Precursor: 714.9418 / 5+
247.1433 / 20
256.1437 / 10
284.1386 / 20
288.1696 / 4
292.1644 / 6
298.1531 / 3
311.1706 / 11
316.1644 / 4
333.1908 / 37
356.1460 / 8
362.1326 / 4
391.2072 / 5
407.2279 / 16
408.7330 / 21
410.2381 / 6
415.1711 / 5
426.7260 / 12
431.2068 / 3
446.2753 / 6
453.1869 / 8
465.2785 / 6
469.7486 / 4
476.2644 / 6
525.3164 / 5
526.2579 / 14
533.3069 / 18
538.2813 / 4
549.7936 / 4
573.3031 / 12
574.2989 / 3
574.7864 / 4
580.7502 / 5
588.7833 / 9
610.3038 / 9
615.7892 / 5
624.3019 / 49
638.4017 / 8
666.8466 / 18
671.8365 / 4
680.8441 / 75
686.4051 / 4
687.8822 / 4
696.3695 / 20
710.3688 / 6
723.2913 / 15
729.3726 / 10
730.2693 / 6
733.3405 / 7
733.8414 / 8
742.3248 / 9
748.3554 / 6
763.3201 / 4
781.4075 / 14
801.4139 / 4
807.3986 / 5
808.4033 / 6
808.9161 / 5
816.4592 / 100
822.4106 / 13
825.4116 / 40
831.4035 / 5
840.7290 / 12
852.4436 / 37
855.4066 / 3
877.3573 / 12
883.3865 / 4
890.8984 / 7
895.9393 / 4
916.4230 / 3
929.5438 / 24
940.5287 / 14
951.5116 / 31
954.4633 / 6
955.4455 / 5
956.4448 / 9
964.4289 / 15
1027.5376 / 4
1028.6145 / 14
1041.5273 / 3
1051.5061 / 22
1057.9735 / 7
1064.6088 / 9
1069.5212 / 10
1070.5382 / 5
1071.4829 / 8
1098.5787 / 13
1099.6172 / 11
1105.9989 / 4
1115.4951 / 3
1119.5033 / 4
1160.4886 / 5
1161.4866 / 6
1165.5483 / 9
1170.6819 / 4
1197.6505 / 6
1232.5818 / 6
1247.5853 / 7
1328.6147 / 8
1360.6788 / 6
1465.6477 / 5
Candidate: KYSNDDTRPVALPWFWEHYNPEEYSIWK (0.99)
Modified residues: none | Elemental formula: C169H228N40O47 | Theoretical neutral mass: 3569.6681 Da | Error: +1.3 ppm | From protein: Elongation factor 1-gamma 2 (TEF4, P36008) | Protein positions: 271-298 | Neutral mass: 3569.673 Da
Fragment matches: 333.1908 y2+, 446.2753 y3+, 533.3069 y4+, 696.3695 y5+, 825.4116 y6+, 1051.5061 y8+, 526.2579 y8++, 1165.5483 y9+, 1328.6147 y10+, 733.3405 y11++, 890.8984 y13++, 964.4289 y14++, 1105.9989 y16++, 292.1644 b2+, 723.2913 b6+, 588.7833 b10++, 624.3019 b11++, 1360.6788 b12+, 680.8441 b12++, 729.3726 b13++, 822.4106 b14++, 895.9393 b15++, 748.3554 b18+++, 840.7290 b20+++, 316.1644 y2-NH3+, 807.3986 y6-H2O+, 615.7892 b11-NH3++, 671.8365 b12-H2O++, 256.1437 PW-CO internal, 284.1386 PW internal, 356.1460 PEE internal, 415.1711 HYN internal, 431.2068 PWF internal, 453.1869 WEH internal, 883.3865 PWFWEH internal, 733.8414 y11++ isotope

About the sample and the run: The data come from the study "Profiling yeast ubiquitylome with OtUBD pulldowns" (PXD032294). In terms of species, the sample is from Saccharomyces cerevisiae. The sample: material: whole cell lysate, affinity pulldown eluate; medium: YPD; time: mid-exponential phase. Digestion protease: trypsin. Instrument of acquisition: Q Exactive.